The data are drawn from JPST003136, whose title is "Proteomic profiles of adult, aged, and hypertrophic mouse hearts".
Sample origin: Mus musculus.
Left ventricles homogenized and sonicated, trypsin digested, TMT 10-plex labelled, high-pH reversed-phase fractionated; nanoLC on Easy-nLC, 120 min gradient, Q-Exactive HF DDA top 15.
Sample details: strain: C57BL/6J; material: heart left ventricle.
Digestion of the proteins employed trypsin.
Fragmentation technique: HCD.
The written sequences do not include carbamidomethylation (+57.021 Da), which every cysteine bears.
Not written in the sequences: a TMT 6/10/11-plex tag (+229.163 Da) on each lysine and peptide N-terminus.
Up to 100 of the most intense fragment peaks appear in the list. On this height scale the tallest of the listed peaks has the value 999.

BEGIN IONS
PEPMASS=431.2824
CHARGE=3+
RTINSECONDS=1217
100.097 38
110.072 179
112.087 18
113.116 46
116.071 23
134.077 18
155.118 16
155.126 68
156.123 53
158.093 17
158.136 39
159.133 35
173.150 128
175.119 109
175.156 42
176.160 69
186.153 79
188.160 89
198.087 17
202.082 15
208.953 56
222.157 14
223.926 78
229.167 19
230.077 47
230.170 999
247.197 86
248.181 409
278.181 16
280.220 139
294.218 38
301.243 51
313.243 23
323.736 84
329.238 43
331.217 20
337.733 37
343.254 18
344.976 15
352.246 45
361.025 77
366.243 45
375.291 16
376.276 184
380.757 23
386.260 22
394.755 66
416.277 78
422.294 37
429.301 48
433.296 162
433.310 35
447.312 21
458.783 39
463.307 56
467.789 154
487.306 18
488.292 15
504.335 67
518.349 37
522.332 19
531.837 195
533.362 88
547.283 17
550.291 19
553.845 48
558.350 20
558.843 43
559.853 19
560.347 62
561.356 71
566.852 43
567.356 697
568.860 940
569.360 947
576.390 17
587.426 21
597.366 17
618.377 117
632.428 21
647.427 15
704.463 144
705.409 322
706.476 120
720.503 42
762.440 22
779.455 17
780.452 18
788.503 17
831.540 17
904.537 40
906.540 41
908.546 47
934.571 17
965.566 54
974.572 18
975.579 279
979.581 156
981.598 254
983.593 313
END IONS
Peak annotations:
- 230.170: cleaved tag
- 294.218: b1 2+
- 337.733: b2 2+
- 366.243: b3 2+
- 376.276: y1
- 394.755: b4 2+
- 433.296: y2
- 458.783: b6 2+
- 487.306: y3-NH3
- 504.335: y3
- 561.356: y4
- 587.426: b1
- 618.377: y5
- 705.409: y6
- 788.503: b4
Candidate: KSGGAGK (strong)
Formula: C48[13C]12H105N12[15N]3O15; Precursor mass error: +2.0 ppm; Explained intensity: 22%; Organism: Mus musculus